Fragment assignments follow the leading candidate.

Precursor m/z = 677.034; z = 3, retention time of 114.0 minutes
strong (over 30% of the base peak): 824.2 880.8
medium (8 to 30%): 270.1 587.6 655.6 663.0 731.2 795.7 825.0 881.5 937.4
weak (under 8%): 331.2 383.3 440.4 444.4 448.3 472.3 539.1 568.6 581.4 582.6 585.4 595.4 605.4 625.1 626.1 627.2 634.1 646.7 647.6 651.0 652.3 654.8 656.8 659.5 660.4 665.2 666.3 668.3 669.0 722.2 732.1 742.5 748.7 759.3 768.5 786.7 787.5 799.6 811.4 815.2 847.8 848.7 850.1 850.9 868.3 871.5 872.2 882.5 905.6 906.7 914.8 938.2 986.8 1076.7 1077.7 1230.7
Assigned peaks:
824.2 → y15++
880.8 → y16++
731.2 → y13++
937.4 → y17++
270.1 → b2+
587.6 → y16+++
795.7 → y14++
625.1 → y17+++
383.3 → b3+
850.1 → b15++
Peptide: (+43.01)-LIIGEPLHQADFAHLPSK
Probability: 85%
Modifications: carbamylation on the N-terminus
Chemical formula: C93H145N25O26
Matched intensity: 61%
Bond coverage: 6 of 17
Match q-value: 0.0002
Protein match: 1-acyl-sn-glycerol-3-phosphate acyltransferase (plsC, O07584)
Stretches of unproven order: P6-L15, P16-K18

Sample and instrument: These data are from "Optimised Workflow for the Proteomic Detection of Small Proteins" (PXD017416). organism=Bacillus subtilis subsp. subtilis str. 168. Conditions of this sample: strain: 168 trp+; material: cells; extract: Lys-C digest; method: LTQ Orbitrap Elite, CID. MS/MS fragmentation: CID. Fragments were measured at unit resolution, so match them within 0.5 m/z.